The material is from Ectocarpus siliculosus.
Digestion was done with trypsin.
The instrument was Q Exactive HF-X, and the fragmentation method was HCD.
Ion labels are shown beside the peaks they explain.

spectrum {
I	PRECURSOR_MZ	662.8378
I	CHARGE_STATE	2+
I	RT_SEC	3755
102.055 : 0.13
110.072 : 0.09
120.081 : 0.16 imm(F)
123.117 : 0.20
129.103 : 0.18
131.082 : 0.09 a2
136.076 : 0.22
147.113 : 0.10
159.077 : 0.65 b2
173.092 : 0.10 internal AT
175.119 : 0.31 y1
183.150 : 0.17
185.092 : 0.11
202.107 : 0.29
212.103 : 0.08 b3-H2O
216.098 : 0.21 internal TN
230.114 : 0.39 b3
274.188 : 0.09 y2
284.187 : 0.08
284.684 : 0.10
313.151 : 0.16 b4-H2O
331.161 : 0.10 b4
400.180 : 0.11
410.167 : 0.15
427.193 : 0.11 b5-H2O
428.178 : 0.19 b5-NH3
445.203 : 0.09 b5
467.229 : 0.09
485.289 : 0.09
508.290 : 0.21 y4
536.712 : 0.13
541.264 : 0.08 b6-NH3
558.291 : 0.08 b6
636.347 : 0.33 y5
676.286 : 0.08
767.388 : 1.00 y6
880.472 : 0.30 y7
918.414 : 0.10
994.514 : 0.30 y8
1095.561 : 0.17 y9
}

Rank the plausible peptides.
TGATNIMQSFVR
ID confidence: very high, 99%

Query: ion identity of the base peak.
It is y6 at m/z 767.388: the last 6 residues (MQSFVR), charge 1+.

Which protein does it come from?
L-type lectin-like domain-containing protein (Esi_0025_0050, D7FTE2), residues 68 to 79.